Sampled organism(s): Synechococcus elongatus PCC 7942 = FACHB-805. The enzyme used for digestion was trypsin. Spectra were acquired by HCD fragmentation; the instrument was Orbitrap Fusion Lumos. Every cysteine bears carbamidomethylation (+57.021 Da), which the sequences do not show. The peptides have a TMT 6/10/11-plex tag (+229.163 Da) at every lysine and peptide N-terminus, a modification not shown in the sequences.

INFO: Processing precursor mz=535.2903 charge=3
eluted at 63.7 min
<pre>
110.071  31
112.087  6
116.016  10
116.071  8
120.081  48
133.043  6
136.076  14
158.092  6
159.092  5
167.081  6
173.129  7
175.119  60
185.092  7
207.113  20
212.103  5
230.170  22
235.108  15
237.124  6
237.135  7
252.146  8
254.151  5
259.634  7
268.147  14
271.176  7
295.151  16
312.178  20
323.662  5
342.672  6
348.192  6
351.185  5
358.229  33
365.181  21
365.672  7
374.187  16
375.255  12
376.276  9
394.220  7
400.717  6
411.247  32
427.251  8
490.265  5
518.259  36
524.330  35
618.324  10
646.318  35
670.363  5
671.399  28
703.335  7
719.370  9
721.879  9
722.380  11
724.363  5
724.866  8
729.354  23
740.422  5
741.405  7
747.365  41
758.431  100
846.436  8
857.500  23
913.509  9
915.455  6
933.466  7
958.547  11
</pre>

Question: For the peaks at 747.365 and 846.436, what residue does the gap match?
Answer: A difference of 99.071 is observed; it matches valine (V), residue mass 99.068.

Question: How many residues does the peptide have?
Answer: It has 11 residues.

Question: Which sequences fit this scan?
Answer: QCQTVSFIVHR
Match probability: 99%

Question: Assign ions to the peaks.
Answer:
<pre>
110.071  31 [imm. H]
112.087  6 [imm. R-NH3]
116.016  10 [unassigned]
116.071  8 [unassigned]
120.081  48 [imm. F]
133.043  6 [imm. C(cam)]
136.076  14 [unassigned]
158.092  6 [y1-NH3+]
159.092  5 [unassigned]
167.081  6 [unassigned]
173.129  7 [unassigned]
175.119  60 [y1+]
185.092  7 [unassigned]
207.113  20 [SF-CO internal]
212.103  5 [unassigned]
230.170  22 [tag ion]
235.108  15 [SF internal]
237.124  6 [unassigned]
237.135  7 [VH internal]
252.146  8 [unassigned]
254.151  5 [unassigned]
259.634  7 [unassigned]
268.147  14 [unassigned]
271.176  7 [unassigned]
295.151  16 [y2-NH3+]
312.178  20 [y2+]
323.662  5 [unassigned]
342.672  6 [unassigned]
348.192  6 [SFI internal]
351.185  5 [unassigned]
358.229  33 [b1+]
365.181  21 [unassigned]
365.672  7 [unassigned]
374.187  16 [unassigned]
375.255  12 [unassigned]
376.276  9 [unassigned]
394.220  7 [y3-NH3+]
400.717  6 [unassigned]
411.247  32 [y3+]
427.251  8 [unassigned]
490.265  5 [a2+]
518.259  36 [b2+]
524.330  35 [y4+]
618.324  10 [a3+]
646.318  35 [b3+]
670.363  5 [unassigned]
671.399  28 [y5+]
703.335  7 [unassigned]
719.370  9 [a4+]
721.879  9 [unassigned]
722.380  11 [unassigned]
724.363  5 [unassigned]
724.866  8 [unassigned]
729.354  23 [b4-H2O+]
740.422  5 [y6-H2O+]
741.405  7 [y6-NH3+]
747.365  41 [b4+]
758.431  100 [y6+]
846.436  8 [b5+]
857.500  23 [y7+]
913.509  9 [unassigned]
915.455  6 [b6-H2O+]
933.466  7 [b6+]
958.547  11 [y8+]
</pre>

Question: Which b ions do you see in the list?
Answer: b1, b2, b3, b4, b5 and b6.